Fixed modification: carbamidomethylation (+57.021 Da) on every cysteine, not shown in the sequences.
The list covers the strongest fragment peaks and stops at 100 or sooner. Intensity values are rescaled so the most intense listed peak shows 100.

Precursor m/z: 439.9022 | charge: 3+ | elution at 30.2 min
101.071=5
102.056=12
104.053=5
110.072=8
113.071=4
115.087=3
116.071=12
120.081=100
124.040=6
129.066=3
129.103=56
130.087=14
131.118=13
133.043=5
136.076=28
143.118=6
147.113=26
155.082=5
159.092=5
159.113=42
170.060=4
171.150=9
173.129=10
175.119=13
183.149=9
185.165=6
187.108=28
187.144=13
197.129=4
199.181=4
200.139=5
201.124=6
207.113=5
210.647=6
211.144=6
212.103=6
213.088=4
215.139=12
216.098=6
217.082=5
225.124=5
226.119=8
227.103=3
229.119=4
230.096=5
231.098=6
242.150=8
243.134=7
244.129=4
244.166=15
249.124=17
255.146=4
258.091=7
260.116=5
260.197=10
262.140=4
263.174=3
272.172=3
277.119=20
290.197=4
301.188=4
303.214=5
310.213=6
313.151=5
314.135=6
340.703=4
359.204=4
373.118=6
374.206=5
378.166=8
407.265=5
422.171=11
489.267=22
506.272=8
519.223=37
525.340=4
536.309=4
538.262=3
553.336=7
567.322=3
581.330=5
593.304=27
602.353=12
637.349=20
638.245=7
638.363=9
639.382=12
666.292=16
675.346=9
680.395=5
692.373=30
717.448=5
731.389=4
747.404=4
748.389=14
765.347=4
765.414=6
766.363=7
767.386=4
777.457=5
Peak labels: 120.081 is Imm-F, 129.103 is y1-18, 130.087 is y1-17, 133.043 is Imm-C(cam), 147.113 is y1, 187.108 is a2, 244.129 is y2-18, 260.116 is y4^2, 262.140 is y2, 310.213 is internal PIV, 373.118 is internal PCD, 422.171 is y3, 519.223 is y4, 525.340 is a5, 536.309 is b5-17, 553.336 is b5, 666.292 is y5
Best hit: VDKPIVFPCDK (confidence 99%)
Monoisotopic mass: 1316.6799 Da
Mass error: +3.7 ppm
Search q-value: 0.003
Source protein: V-type proton ATPase subunit S1-like (LOC116304306, A0A6P8IRV3)
Residues the ladder does not order: V1-I5

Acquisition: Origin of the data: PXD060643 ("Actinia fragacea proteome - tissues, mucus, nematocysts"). The sample originates from Actinia fragacea. The sample: extract: SDT buffer protein extract, trypsin digest. The proteins underwent trypsin digestion. The mass spectrometer used was Q Exactive HF, with HCD as the fragmentation method.